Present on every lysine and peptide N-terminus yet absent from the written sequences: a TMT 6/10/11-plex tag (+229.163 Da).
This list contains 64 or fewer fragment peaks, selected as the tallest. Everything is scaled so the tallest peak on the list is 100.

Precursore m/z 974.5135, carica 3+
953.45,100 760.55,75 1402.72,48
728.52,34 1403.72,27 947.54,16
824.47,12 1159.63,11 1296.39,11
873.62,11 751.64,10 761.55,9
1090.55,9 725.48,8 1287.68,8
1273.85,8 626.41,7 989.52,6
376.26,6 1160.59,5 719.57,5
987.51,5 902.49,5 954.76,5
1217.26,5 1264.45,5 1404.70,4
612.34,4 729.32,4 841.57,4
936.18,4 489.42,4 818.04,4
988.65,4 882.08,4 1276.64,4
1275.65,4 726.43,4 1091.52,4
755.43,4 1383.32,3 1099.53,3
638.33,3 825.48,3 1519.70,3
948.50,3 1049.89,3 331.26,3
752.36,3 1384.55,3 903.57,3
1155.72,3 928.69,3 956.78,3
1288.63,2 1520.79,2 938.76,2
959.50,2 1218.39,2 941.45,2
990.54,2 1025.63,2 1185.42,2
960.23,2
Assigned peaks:
* 376.26 = y1 +K
* 489.42 = y2 +L
* 626.41 = y3 +H
* 755.43 = y4 +E
* 902.49 = y5 +F
* 989.52 = y6 +S
* 1090.55 = y7 +T
* 1275.65 = y9 +GQ
* 638.33 = y9++
* 1519.70 = y11 +PM[Oxidation]
* 760.55 = y11++
* 818.04 = y12++ +D
* 882.08 = y13++ +Q
* 1155.72 = y18++
* 1296.39 = y21++ +PAL
* 331.26 = b1 +T
* 612.34 = b4 +PAL
* 725.48 = b5 +I
* 824.47 = b6 +V
* 987.51 = b7 +Y
* 1159.63 = b9 +GD
* 1287.68 = b10 +Q
* 1402.72 = b11 +D
* 1217.26 = b20++
* 751.64 = y11-H2O++
* 873.62 = y13-NH3++
* 726.43 = b5 iso1
* 825.48 = b6 iso1
* 903.57 = y5 iso1
* 988.65 = b7 iso1
* 990.54 = y6 iso1
* 1091.52 = y7 iso1
* 1160.59 = b9 iso1
* 1288.63 = b10 iso1
* 1403.72 = b11 iso1
* 1520.79 = y11 iso1
Candidate: TPALIVYGDQDPM[Oxidation]GQTSFEHLK
Reliability: confident
Mods: oxidation on M13
Chemical formula: C125[13C]8H207N29[15N]2O40S
Mass error: +4.8 ppm
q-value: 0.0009
Protein match: Putative protein-lysine deacylase ABHD14B (ABHD14B, Q96IU4)
Residues: 152-173
Stretches of unproven order: P2-L4, G8-D9, P12-M13, G14-Q15

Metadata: Sample species: Homo sapiens. Protein in TEABC, TCEP reduction, MMTS alkylation, trypsin digestion, TMT 6-plex labelling and pooling; SCX fractionation then nano reversed-phase C18 LC-MS/MS on an Orbitrap Fusion Lumos. Peptides were generated by digestion with trypsin. The instrument in this experiment was Orbitrap Fusion Lumos; ions were fragmented by CID. Expect fragment mass errors of up to 0.5 m/z.